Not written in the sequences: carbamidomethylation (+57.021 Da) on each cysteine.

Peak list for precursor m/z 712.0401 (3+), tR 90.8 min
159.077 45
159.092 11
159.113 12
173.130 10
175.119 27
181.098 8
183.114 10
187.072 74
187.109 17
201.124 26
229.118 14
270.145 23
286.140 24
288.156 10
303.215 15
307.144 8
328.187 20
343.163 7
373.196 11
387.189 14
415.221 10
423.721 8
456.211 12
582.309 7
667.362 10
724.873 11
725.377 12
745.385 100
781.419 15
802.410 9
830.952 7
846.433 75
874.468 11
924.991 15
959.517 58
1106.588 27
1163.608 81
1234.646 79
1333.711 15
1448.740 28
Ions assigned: {"175.12": "y1 +R", "303.22": "y2 +K", "745.39": "y6", "373.20": "y6^2", "846.43": "y7 +T", "423.72": "y7^2", "959.52": "y8 +L", "1106.59": "y9 +F", "1163.61": "y10 +G", "582.31": "y10^2", "1234.65": "y11 +A", "1333.71": "y12 +V", "667.36": "y12^2", "1448.74": "y13 +D", "724.87": "y13^2", "781.42": "y14^2 +I", "830.95": "y15^2 +V", "874.47": "y16^2 +S", "924.99": "y17^2 +T", "187.07": "b2 +GE", "286.14": "b3 +V", "387.19": "b4 +T", "456.21": "b5-H2O", "159.08": "a2", "159.11": "int SV-CO", "173.13": "int VT-CO", "183.11": "int VT-H2O", "187.11": "int SV", "201.12": "int VT", "229.12": "int EV", "270.15": "int VTS-H2O", "288.16": "int VTS", "328.19": "int VID", "343.16": "int DVAG", "415.22": "int SVID", "725.38": "y13^2 13C"}
First choice: GEVTSVIDVAGFLTPSEEKR [near certain]
PTMs: none
Elemental formula: C93H152N24O33
Monoisotopic mass: 2133.0954 Da
Precursor error: +1.5 ppm
Explained intensity: 96%
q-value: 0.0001
Taxon: Chlamydomonas reinhardtii
Order not shown by the fragments: G1-E2, P15-E18

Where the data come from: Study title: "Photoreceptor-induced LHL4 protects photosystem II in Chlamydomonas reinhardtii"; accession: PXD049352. The biological material was derived from Chlamydomonas reinhardtii. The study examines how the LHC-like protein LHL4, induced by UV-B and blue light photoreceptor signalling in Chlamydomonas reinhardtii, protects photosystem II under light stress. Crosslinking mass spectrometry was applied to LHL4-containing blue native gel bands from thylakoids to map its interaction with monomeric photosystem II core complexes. Proteins were subjected to digestion with trypsin. Measured on Orbitrap Exploris 480.